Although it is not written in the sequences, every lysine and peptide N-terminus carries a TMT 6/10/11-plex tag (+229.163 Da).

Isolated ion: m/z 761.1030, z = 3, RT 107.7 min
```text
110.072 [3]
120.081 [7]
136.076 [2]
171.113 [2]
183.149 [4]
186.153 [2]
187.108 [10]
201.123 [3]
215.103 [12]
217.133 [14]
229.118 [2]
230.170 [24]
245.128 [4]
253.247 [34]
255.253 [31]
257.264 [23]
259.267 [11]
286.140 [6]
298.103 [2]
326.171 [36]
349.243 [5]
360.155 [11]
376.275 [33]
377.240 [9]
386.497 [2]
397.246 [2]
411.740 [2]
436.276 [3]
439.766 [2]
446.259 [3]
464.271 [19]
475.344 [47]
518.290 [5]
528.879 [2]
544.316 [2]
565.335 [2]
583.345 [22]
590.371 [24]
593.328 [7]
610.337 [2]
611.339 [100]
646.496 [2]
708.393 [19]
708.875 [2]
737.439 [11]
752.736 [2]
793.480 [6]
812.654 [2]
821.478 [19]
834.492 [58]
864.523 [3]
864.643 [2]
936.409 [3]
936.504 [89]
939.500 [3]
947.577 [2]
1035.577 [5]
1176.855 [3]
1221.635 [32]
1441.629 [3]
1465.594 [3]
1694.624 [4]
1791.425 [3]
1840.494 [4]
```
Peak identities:
- y1 +K, 376.275
- y2 +V, 475.344
- y3 +D, 590.371
- y4 +F, 737.439
- y5 +P, 834.492
- y6 +L, 947.577
- b1 +F, 377.240
- b2 +S, 464.271
- b3 +F, 611.339
- b4 +P, 708.393
- b5 +I, 821.478
- b6 +D, 936.504
- b7 +V, 1035.577
- b9 +AD, 1221.635
- b2-18, 446.259
- b3-18, 593.328
- a1, 349.243
- a2, 436.276
- a3, 583.345
- a5, 793.480
- internal-VA, 171.113
- internal-DV-28, 187.108
- internal-ID-28, 201.123
- internal-DV, 215.103
- internal-FP-28, 217.133
- internal-ID, 229.118
- internal-FP, 245.128
- internal-DVA, 286.140
- internal-PID, 326.171
- internal-PFD, 360.155
- Imm-F, 120.081
- cleaved tag, 230.170
Interpretation: FSFPIDVADLLPFDVK
Confidence: confident, 99%
Modifications: only the fixed ones
Formula: C105[13C]8H171N19[15N]2O28
Monoisotopic mass: 2280.2812 Da
Mass error: +2.6 ppm
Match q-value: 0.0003
Measured neutral mass: 2280.287 Da
Residues the ladder does not order: A8-D9

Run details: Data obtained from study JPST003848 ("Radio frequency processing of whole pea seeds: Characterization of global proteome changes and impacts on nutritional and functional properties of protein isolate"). Sample origin: Lathyrus oleraceus subsp. oleraceus. Conditions of this sample: material: seed protein isolate. The protein sample was treated with trypsin for digestion. Note that the instrument was Q Exactive.